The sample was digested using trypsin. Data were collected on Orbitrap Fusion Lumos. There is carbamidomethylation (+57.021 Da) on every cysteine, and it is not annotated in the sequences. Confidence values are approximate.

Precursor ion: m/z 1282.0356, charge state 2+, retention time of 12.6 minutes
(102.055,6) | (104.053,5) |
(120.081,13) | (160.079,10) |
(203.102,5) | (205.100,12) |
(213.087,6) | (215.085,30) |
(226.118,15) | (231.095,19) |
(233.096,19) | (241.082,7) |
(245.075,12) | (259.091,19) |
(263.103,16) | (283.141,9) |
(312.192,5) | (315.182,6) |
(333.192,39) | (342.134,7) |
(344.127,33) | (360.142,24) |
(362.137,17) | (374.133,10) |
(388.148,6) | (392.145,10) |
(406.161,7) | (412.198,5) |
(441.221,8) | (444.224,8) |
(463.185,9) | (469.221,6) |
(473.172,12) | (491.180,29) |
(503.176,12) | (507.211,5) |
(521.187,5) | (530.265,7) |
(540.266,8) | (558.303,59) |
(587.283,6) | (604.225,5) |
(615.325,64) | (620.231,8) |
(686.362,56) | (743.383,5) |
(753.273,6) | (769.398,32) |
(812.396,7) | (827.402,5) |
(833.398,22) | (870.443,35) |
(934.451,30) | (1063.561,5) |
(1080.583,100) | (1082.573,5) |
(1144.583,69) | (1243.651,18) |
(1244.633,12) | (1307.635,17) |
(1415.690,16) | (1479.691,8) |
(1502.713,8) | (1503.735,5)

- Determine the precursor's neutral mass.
  Computed: 2562.057 Da. Method: (m/z − 1.00728) × 2.

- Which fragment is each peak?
  102.055,imm(E)
104.053,imm(M)
120.081,imm(F)
203.102,internal TE-CO
205.100,a2
213.087,internal TE-H2O
215.085,b2-H2O
226.118,internal PQ
231.095,internal TE
233.096,b2
241.082,internal EE-H2O
245.075,internal DE
259.091,internal EE
263.103,internal FD
283.141,internal GPQ
312.192,internal PLT
315.182,y2-H2O
333.192,y2
344.127,b3-H2O
360.142,internal TEE
362.137,b3
374.133,internal EFD-H2O
388.148,internal EEF-H2O
392.145,internal EFD
406.161,internal EEF
412.198,internal PQW
444.224,y3-NH3
463.185,a4
469.221,internal GPQW
473.172,b4-H2O
491.180,b4
507.211,internal TEEF
521.187,internal EEFD
530.265,internal PLTM(+15.99)A
558.303,y4
587.283,internal PLTM(+15.99)AG
615.325,y5
686.362,y6
753.273,b6
769.398,y7-CH4SO
833.398,y7
870.443,y8-CH4SO
934.451,y8
1080.583,y10-CH4SO
1144.583,y10
1243.651,y11-CH4SO
1307.635,y11
1415.690,y13-CH4SO
1479.691,y13

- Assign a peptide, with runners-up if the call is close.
  MTEEFDEDSGDYPLTM(+15.99)AGPQWK
How sure: secure